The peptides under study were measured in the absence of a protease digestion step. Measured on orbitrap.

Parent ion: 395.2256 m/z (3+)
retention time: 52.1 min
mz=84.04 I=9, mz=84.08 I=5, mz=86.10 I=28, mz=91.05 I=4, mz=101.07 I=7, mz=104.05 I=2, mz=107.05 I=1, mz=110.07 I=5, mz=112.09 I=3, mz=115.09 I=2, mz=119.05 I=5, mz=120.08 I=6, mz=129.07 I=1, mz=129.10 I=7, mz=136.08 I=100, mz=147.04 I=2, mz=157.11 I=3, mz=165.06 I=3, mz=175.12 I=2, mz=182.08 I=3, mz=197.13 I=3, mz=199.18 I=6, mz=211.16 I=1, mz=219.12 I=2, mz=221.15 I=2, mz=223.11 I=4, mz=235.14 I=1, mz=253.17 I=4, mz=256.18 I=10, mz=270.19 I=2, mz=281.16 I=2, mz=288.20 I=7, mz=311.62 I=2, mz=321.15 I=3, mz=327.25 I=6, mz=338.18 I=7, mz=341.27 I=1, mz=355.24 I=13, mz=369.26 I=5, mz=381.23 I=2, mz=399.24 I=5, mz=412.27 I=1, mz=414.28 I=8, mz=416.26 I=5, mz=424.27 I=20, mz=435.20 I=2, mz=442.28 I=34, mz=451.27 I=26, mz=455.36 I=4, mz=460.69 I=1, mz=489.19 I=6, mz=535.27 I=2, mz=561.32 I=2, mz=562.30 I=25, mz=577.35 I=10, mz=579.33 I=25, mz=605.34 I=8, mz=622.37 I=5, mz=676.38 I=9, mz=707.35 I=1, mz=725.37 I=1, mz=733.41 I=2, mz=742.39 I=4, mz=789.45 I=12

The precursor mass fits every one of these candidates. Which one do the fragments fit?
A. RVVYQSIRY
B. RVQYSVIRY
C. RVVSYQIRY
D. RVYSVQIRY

C, which is RVVSYQIRY. b and y ions matched: 6 for A, 5 for B, 10 for C and 7 for D.

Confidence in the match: almost certain
Marked peaks: 86.10 L/I immonium | 101.07 Q immonium | 112.09 R-NH3 immonium | 136.08 Y immonium | 182.08 y1 | 256.18 b2 | 270.19 int IR | 321.15 y2-NH3 | 327.25 a3 | 338.18 y2 | 355.24 b3 | 414.28 a4 | 424.27 b4-H2O | 442.28 b4 | 451.27 y3 | 561.32 y4-H2O | 562.30 y4-NH3 | 577.35 a5 | 579.33 y4 | 605.34 b5 | 725.37 y5-NH3 | 733.41 b6 | 742.39 y5